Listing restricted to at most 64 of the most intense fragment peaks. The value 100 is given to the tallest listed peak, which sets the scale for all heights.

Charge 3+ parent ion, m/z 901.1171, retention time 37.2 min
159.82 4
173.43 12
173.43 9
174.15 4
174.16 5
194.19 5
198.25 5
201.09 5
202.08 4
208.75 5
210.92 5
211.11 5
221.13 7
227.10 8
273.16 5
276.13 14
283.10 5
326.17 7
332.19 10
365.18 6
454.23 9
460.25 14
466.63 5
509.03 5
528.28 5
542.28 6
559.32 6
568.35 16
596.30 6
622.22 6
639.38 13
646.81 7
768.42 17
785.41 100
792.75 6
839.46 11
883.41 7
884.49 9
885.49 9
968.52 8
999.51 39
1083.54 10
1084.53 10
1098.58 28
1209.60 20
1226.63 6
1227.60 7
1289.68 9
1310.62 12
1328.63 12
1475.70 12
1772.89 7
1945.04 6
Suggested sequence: KGSPVVAEAEDGSTFQVDVPEVQGQK (prob. 99%)
Modified residues: none; Elemental formula: C116H185N31O43; Monoisotopic mass: 2700.3243 Da; Backbone bonds with an ion: 17 of 25; Protein's organism: Beta vulgaris; Neutral mass: 2700.329 Da; Residues the ladder does not order: K1-S3, P4-V6, G12-S13, P20-E21, G24-K26
Peak assignments: 332.19 -> y3; 460.25 -> y4; 559.32 -> y5; 785.41 -> y7; 884.49 -> y8; 999.51 -> y9; 1098.58 -> y10; 1226.63 -> y11; 273.16 -> b3; 568.35 -> b6; 639.38 -> b7; 768.42 -> b8; 839.46 -> b9; 968.52 -> b10; 1083.54 -> b11; 542.28 -> b11²⁺; 1227.60 -> b13; 1328.63 -> b14; 1475.70 -> b15; 1310.62 -> b14-H2O; 201.09 -> int(AE); 227.10 -> int(PE); 276.13 -> int(FQ); 326.17 -> int(VPE); 454.23 -> int(PEVQ); 885.49 -> y8 isotope; 1084.53 -> b11 isotope

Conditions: For digestion, trypsin was used. Setup: Orbitrap Fusion, HCD.